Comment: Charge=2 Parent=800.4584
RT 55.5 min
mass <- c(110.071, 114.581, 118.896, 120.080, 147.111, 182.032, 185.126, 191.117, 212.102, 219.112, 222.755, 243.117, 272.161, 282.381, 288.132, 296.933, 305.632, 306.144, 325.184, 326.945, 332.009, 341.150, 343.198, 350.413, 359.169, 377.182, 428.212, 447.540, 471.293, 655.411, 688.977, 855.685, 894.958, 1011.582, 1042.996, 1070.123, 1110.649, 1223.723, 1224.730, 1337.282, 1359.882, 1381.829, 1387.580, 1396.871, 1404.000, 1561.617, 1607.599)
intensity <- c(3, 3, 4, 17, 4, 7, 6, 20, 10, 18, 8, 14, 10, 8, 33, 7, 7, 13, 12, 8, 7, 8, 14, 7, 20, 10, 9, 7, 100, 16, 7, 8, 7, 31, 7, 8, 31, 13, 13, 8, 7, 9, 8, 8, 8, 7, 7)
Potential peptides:
1) AFSALVDQIALPNLK | 99%
Mods: none; Chemical formula: C74H122N18O21; Theoretical neutral mass: 1598.9032 Da; Precursor error: -0.6 ppm; Share of listed intensity explained: 63%; Neutral mass: 1598.902 Da; Order taken from the database: A1-F2, D7-I9, A10-L11, P12-L14
What each peak is:
| m/z | ion |
|---|---|
| 147.111 | y1 +K |
| 471.293 | y4 +PNL |
| 655.411 | y6 +AL |
| 1011.582 | y9 +DQI |
| 1110.649 | y10 +V |
| 1223.723 | y11 +L |
| 219.112 | b2 +AF |
| 306.144 | b3 +S |
| 377.182 | b4 +A |
| 288.132 | b3-H2O |
| 359.169 | b4-H2O |
| 191.117 | a2 |
| 212.102 | PN internal |
| 272.161 | SAL internal |
| 325.184 | LPN internal |
| 428.212 | DQIA internal |
| 120.080 | F immonium |
| 1224.730 | y11 M+1 |

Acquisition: Fragmentation | HCD. These are synthetic peptides, not a digest.